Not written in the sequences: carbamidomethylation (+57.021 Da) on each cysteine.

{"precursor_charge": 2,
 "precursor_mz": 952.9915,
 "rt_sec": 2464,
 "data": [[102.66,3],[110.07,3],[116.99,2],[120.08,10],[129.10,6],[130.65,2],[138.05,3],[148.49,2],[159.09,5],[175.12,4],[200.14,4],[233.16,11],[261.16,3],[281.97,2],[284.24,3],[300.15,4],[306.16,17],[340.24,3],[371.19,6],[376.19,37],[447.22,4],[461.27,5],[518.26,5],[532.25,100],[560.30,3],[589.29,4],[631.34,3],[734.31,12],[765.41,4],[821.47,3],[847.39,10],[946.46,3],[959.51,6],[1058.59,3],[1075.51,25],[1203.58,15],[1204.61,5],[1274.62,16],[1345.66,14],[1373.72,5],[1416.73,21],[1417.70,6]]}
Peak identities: 175.12 y1; 306.16 y2; 532.25 y4; 734.31 y6; 847.39 y7; 946.46 y8; 1075.51 y9; 1203.58 y10; 1274.62 y11; 1345.66 y12; 1416.73 y13; 765.41 y14(2+); 261.16 b2; 376.19 b3; 560.30 b5; 631.34 b6; 959.51 b9; 1058.59 b10; 1373.72 b13; 233.16 a2; 200.14 int(AK); 300.15 int(DIA); 371.19 int(DIAA); 120.08 imm(F)
Putative peptide: FIDIAAAKEVLSDPEMR
ID confidence: 0.99
Modified residues: none; Mass error: -1.5 ppm; Intensity explained: 83%; Order not fixed by the main ion series: F1-I2, S12-D13, P14-E15

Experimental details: This sample is of Homo sapiens origin. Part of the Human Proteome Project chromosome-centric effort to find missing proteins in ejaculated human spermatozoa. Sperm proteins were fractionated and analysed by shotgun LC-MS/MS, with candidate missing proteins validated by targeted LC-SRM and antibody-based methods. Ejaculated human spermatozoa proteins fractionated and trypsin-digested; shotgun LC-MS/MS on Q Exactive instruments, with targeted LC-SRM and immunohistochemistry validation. Sample conditions: material: ejaculated spermatozoa. Proteins were digested with trypsin. MS/MS fragmentation: HCD.